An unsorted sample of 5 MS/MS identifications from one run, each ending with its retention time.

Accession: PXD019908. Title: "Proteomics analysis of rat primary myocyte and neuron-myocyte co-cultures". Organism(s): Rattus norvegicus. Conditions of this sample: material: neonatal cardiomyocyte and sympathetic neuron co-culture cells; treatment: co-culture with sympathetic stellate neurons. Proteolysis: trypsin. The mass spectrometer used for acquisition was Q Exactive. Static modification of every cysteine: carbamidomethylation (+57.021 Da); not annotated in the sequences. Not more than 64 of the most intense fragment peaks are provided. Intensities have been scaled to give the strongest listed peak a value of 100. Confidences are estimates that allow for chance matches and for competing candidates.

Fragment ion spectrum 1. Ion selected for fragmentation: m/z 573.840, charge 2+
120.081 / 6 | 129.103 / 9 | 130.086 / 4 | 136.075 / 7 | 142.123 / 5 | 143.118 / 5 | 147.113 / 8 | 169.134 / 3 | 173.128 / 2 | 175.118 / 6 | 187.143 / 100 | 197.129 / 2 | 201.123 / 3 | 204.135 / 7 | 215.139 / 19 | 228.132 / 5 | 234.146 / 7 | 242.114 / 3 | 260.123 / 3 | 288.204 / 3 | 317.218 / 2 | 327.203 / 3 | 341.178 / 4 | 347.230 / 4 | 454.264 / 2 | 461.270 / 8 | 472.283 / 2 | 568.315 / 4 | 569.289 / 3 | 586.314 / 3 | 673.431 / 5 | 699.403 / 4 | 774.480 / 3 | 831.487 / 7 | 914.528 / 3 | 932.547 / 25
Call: TITGTVLNISK, 0.99
What each peak is:
120.081 / 6 "?" | 129.103 / 9 "y(1)-H2O+" | 130.086 / 4 "y(1)-NH3+" | 136.075 / 7 "?" | 142.123 / 5 "?" | 143.118 / 5 "?" | 147.113 / 8 "y(1)+" | 169.134 / 3 "?" | 173.128 / 2 "int. TV-CO" | 175.118 / 6 "?" | 187.143 / 100 "a(2)+" | 197.129 / 2 "b(2)-H2O+" | 201.123 / 3 "int. TV" | 204.135 / 7 "?" | 215.139 / 19 "b(2)+" | 228.132 / 5 "?" | 234.146 / 7 "y(2)+" | 242.114 / 3 "int. TGT-H2O" | 260.123 / 3 "int. TGT" | 288.204 / 3 "?" | 317.218 / 2 "?" | 327.203 / 3 "int. VLN" | 341.178 / 4 "?" | 347.230 / 4 "y(3)+" | 454.264 / 2 "?" | 461.270 / 8 "y(4)+" | 472.283 / 2 "?" | 568.315 / 4 "?" | 569.289 / 3 "?" | 586.314 / 3 "?" | 673.431 / 5 "y(6)+" | 699.403 / 4 "?" | 774.480 / 3 "y(7)+" | 831.487 / 7 "y(8)+" | 914.528 / 3 "y(9)-H2O+" | 932.547 / 25 "y(9)+"
RT (min): 71.4

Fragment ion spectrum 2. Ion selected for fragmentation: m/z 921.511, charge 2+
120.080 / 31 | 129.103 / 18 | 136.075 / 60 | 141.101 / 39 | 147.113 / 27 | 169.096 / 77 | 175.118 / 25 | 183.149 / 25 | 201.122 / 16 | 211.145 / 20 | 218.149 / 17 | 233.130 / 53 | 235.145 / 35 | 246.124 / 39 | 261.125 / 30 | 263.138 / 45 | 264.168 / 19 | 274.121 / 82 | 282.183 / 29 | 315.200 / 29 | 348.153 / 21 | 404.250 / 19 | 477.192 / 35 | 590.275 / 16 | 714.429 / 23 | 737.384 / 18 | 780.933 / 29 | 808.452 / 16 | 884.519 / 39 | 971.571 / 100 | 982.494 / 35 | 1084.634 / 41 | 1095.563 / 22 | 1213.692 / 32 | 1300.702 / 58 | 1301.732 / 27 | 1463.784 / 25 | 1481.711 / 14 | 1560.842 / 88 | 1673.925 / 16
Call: APLPYSEISGLNALQLR, 0.99
What each peak is:
120.080 / 31 "?" | 129.103 / 18 "?" | 136.075 / 60 "immonium Y" | 141.101 / 39 "a(2)+" | 147.113 / 27 "?" | 169.096 / 77 "b(2)+" | 175.118 / 25 "y(1)+" | 183.149 / 25 "int. PL-CO" | 201.122 / 16 "int. IS" | 211.145 / 20 "int. PL" | 218.149 / 17 "?" | 233.130 / 53 "int. PY-CO" | 235.145 / 35 "?" | 246.124 / 39 "?" | 261.125 / 30 "int. PY" | 263.138 / 45 "?" | 264.168 / 19 "b(3)-H2O+" | 274.121 / 82 "?" | 282.183 / 29 "b(3)+" | 315.200 / 29 "?" | 348.153 / 21 "int. PYS" | 404.250 / 19 "?" | 477.192 / 35 "?" | 590.275 / 16 "?" | 714.429 / 23 "y(6)+" | 737.384 / 18 "?" | 780.933 / 29 "y(14)++" | 808.452 / 16 "?" | 884.519 / 39 "y(8)+" | 971.571 / 100 "y(9)+" | 982.494 / 35 "?" | 1084.634 / 41 "y(10)+" | 1095.563 / 22 "?" | 1213.692 / 32 "y(11)+" | 1300.702 / 58 "y(12)+" | 1301.732 / 27 "?" | 1463.784 / 25 "y(13)+" | 1481.711 / 14 "?" | 1560.842 / 88 "y(14)+" | 1673.925 / 16 "y(15)+"
RT (min): 101.5

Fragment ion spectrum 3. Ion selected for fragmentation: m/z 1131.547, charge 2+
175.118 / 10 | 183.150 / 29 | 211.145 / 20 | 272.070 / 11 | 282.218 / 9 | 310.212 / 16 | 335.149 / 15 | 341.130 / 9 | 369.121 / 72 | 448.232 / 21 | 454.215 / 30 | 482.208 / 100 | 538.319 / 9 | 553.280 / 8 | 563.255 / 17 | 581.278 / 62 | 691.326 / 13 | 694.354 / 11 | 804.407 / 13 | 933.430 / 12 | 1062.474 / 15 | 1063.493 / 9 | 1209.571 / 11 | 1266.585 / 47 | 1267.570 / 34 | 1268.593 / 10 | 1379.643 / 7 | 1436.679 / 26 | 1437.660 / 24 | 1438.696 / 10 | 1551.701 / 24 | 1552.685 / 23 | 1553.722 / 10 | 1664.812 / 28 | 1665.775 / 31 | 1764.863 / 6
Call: CQPLVLDGLGFEELQDLCR, 0.95
What each peak is:
175.118 / 10 "y(1)+" | 183.150 / 29 "int. PL-CO" | 211.145 / 20 "int. PL" | 272.070 / 11 "b(2)-NH3+" | 282.218 / 9 "?" | 310.212 / 16 "int. PLV" | 335.149 / 15 "y(2)+" | 341.130 / 9 "?" | 369.121 / 72 "b(3)-NH3+" | 448.232 / 21 "y(3)+" | 454.215 / 30 "?" | 482.208 / 100 "b(4)-NH3+" | 538.319 / 9 "int. PLVLD" | 553.280 / 8 "?" | 563.255 / 17 "y(4)+" | 581.278 / 62 "b(5)-NH3+" | 691.326 / 13 "y(5)+" | 694.354 / 11 "b(6)-NH3+" | 804.407 / 13 "y(6)+" | 933.430 / 12 "y(7)+" | 1062.474 / 15 "y(8)+" | 1063.493 / 9 "?" | 1209.571 / 11 "y(9)+" | 1266.585 / 47 "y(10)+" | 1267.570 / 34 "?" | 1268.593 / 10 "?" | 1379.643 / 7 "y(11)+" | 1436.679 / 26 "y(12)+" | 1437.660 / 24 "?" | 1438.696 / 10 "?" | 1551.701 / 24 "y(13)+" | 1552.685 / 23 "?" | 1553.722 / 10 "?" | 1664.812 / 28 "y(14)+" | 1665.775 / 31 "?" | 1764.863 / 6 "?"
RT (min): 125.9

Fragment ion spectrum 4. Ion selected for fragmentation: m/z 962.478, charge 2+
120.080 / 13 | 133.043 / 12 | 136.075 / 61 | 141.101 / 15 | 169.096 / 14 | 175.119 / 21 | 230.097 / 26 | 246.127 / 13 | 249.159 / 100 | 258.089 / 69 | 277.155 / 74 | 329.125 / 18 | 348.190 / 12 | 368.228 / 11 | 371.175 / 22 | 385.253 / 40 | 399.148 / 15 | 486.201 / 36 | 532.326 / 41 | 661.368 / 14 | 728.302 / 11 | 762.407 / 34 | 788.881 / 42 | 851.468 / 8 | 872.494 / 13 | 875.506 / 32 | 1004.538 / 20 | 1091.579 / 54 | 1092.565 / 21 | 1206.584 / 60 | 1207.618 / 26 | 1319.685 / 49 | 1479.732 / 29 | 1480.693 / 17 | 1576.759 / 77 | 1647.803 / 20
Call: YIAPCLDSELTEFPLR, 0.99
What each peak is:
120.080 / 13 "immonium F" | 133.043 / 12 "immonium C(cam)" | 136.075 / 61 "immonium Y" | 141.101 / 15 "int. AP-CO" | 169.096 / 14 "int. AP" | 175.119 / 21 "y(1)+" | 230.097 / 26 "int. PC-CO" | 246.127 / 13 "?" | 249.159 / 100 "a(2)+" | 258.089 / 69 "int. PC" | 277.155 / 74 "b(2)+" | 329.125 / 18 "int. APC" | 348.190 / 12 "b(3)+" | 368.228 / 11 "y(3)-NH3+" | 371.175 / 22 "int. PCL" | 385.253 / 40 "y(3)+" | 399.148 / 15 "?" | 486.201 / 36 "int. PCLD" | 532.326 / 41 "y(4)+" | 661.368 / 14 "y(5)+" | 728.302 / 11 "?" | 762.407 / 34 "y(6)+" | 788.881 / 42 "y(13)++" | 851.468 / 8 "?" | 872.494 / 13 "?" | 875.506 / 32 "y(7)+" | 1004.538 / 20 "y(8)+" | 1091.579 / 54 "y(9)+" | 1092.565 / 21 "?" | 1206.584 / 60 "y(10)+" | 1207.618 / 26 "?" | 1319.685 / 49 "y(11)+" | 1479.732 / 29 "y(12)+" | 1480.693 / 17 "?" | 1576.759 / 77 "y(13)+" | 1647.803 / 20 "y(14)+"
RT (min): 104.0

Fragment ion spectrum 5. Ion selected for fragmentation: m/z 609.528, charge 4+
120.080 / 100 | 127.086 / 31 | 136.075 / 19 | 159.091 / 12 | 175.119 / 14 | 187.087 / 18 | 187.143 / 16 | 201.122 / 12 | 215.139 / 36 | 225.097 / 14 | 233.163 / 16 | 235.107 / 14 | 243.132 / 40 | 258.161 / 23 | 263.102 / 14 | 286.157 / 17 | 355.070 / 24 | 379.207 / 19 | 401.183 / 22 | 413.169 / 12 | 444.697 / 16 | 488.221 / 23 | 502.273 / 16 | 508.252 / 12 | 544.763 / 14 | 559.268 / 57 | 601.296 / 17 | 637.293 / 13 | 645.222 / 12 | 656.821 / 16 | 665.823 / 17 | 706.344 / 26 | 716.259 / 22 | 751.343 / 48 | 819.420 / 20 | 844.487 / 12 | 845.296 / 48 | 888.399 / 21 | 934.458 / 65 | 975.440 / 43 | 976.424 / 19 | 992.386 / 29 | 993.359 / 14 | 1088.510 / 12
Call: YNHDDAEFLELLSHNEEFGR, 0.99
What each peak is:
120.080 / 100 "immonium F" | 127.086 / 31 "?" | 136.075 / 19 "immonium Y" | 159.091 / 12 "?" | 175.119 / 14 "y(1)+" | 187.087 / 18 "?" | 187.143 / 16 "?" | 201.122 / 12 "int. LS" | 215.139 / 36 "int. LE-CO" | 225.097 / 14 "int. SH" | 233.163 / 16 "?" | 235.107 / 14 "?" | 243.132 / 40 "int. LE" | 258.161 / 23 "?" | 263.102 / 14 "?" | 286.157 / 17 "?" | 355.070 / 24 "?" | 379.207 / 19 "y(3)+" | 401.183 / 22 "?" | 413.169 / 12 "?" | 444.697 / 16 "y(7)++" | 488.221 / 23 "y(8)++" | 502.273 / 16 "?" | 508.252 / 12 "y(4)+" | 544.763 / 14 "y(9)++" | 559.268 / 57 "?" | 601.296 / 17 "y(10)++" | 637.293 / 13 "y(5)+" | 645.222 / 12 "b(5)+" | 656.821 / 16 "y(11)-H2O++" | 665.823 / 17 "y(11)++" | 706.344 / 26 "?" | 716.259 / 22 "b(6)+" | 751.343 / 48 "y(6)+" | 819.420 / 20 "?" | 844.487 / 12 "?" | 845.296 / 48 "b(7)+" | 888.399 / 21 "y(7)+" | 934.458 / 65 "?" | 975.440 / 43 "y(8)+" | 976.424 / 19 "?" | 992.386 / 29 "b(8)+" | 993.359 / 14 "?" | 1088.510 / 12 "y(9)+"
Probably co-isolated: VWDLFPEADK (2+, m/z 610.30): b(3)+ 401.183, y(5)+ 559.268, y(6)+ 706.344, y(7)+ 819.420
RT (min): 94.6